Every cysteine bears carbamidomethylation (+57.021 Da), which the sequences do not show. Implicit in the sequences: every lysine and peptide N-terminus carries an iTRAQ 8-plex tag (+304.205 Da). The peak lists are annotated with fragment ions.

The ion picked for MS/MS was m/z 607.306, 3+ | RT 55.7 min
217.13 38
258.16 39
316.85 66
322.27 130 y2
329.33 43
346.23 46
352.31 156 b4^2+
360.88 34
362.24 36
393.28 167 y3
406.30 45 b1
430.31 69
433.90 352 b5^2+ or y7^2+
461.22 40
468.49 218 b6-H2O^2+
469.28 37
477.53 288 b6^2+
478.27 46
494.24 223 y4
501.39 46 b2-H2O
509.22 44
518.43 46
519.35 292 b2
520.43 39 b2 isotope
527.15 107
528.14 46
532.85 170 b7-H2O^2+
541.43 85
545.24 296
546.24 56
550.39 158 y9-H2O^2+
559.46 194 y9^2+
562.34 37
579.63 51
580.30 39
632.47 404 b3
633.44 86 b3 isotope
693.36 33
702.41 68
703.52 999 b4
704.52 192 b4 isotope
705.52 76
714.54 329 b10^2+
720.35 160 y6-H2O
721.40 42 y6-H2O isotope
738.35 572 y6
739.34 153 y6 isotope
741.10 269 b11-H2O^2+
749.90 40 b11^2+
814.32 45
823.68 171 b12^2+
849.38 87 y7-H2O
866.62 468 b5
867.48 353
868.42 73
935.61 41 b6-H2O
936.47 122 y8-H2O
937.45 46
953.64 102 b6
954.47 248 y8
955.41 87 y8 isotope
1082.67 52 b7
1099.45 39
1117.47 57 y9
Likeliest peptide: TILAYSEEDTAM(+15.99)R (99%)
Mods: oxidation on M12
Calculated mass: 1818.8976 Da
Bonds covered: 11 of 12
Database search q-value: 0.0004
Order not fixed by the main ion series: E8-D9

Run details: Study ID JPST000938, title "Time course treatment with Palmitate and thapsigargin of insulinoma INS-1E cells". Sampled organism(s): Rattus rattus. The digestion used trypsin. Fragmentation was carried out by CID, with LTQ Orbitrap Velos as the instrument. Fragments were measured at unit resolution, so match them within 0.5 m/z.